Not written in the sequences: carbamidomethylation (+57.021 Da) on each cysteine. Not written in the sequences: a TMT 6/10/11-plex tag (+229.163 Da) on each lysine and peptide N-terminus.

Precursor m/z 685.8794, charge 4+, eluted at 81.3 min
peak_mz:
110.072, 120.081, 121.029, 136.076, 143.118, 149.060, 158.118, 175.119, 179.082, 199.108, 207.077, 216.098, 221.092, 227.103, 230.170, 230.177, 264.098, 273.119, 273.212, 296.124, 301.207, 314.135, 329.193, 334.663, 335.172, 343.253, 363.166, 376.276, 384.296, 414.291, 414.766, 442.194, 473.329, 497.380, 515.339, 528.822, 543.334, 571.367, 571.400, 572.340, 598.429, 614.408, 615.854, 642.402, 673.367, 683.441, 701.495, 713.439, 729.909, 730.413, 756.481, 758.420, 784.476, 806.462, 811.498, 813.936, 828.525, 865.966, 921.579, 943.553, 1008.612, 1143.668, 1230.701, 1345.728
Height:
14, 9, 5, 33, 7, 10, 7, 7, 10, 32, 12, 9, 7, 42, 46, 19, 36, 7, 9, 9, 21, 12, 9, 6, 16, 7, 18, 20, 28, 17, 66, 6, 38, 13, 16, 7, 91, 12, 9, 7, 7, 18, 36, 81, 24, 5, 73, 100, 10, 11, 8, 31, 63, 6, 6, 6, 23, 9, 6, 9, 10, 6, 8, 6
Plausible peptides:
#1 ALEVAAPESQGLDSSLDGAARPK - almost certain
Calculated monoisotopic mass: 2739.4809 Da; Matched intensity: 70%; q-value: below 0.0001; Protein match: Transcription factor Sp6 (SP6, Q3SY56); Location: 191-213; Species: Homo sapiens; Measured neutral mass: 2739.488 Da; Order not shown by the fragments: P7-E8, S9-Q10, G18-R21
Fragment matches: int(PE-CO) (199.108), int(SQ) (216.098), int(PE) (227.103), cleaved tag (230.170), int(SQG) (273.119), a1 (273.212), int(PES-H2O) (296.124), b1 (301.207), int(PES) (314.135), y1 (376.276), b2 (414.291), y6 2+ (414.766), int(PESQ) (442.194), y2 (473.329), a3 (515.339), y8 2+ (528.822), b3 (543.334), y9 2+ (572.340), a4 (614.408), y10 2+ (615.854), b4 (642.402), y11 2+ (673.367), y4-NH3 (683.441), b5 (713.439), y12 2+ (729.909), y12 2+ isotope (730.413), a6 (756.481), y13 2+ (758.420), b6 (784.476), y6-NH3 (811.498), y14-NH3 2+ (813.936), y6 (828.525), y15 2+ (865.966), y7 (943.553), y9 (1143.668), y10 (1230.701), y11 (1345.728)

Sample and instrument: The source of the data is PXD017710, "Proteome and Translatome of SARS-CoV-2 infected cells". Sample from Homo sapiens. Recorded for this sample: run type: fraction series; material: cells; fraction: 3. The protease here was trypsin. MS instrument: Q Exactive HF | fragmentation: HCD.